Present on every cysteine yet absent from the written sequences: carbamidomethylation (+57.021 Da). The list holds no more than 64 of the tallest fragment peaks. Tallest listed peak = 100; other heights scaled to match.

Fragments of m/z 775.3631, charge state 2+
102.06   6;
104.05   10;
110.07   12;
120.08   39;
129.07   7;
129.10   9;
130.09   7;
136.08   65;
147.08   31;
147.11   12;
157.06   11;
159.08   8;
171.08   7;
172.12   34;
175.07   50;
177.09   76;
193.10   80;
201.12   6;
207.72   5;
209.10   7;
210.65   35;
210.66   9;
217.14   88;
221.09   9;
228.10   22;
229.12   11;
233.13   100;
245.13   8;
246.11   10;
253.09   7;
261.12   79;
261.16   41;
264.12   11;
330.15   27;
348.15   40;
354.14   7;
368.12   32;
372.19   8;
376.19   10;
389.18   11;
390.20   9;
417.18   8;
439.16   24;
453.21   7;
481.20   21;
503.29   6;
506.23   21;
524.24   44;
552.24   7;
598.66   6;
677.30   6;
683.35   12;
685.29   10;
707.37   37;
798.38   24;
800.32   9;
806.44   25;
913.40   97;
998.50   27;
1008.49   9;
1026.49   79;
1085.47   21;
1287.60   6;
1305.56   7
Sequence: IDFVAHDDIPYSSA - secure
Mods: none; Molecular formula: C70H100N16O24; Explained intensity: 45%; Observed mass: 1548.712 Da
Labelled peaks:
b8: 913.40
b9: 1026.49
y2: 177.09
imm Y: 136.08
y5: 524.24
int PYS: 348.15
imm F: 120.08
int HDD: 368.12
int PYS-H2O: 330.15
a9: 998.50
b7: 798.38
int AHDD: 439.16
y5-H2O: 506.23
int HDDI: 481.20
imm H: 110.07
b6: 683.35
y3: 264.12
b2: 229.12
b3: 376.19
y3-H2O: 246.11
b9-H2O: 1008.49
y2-H2O: 159.08
a2: 201.12

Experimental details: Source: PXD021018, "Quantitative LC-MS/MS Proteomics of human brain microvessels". The sample is from Homo sapiens. Brain microvessel protein solubilised with sodium deoxycholate, FASP digestion with Lys-C and trypsin, C18 desalting; 180 min reversed-phase gradient on UltiMate 3000 nanoLC coupled to Q Exactive HF, positive mode data-dependent acquisition. Recorded for this sample: material: brain microvessels; extract: tryptic peptides (FASP). Proteins were cut into peptides with trypsin. Precursors were fragmented using HCD; instrument: Q Exactive HF.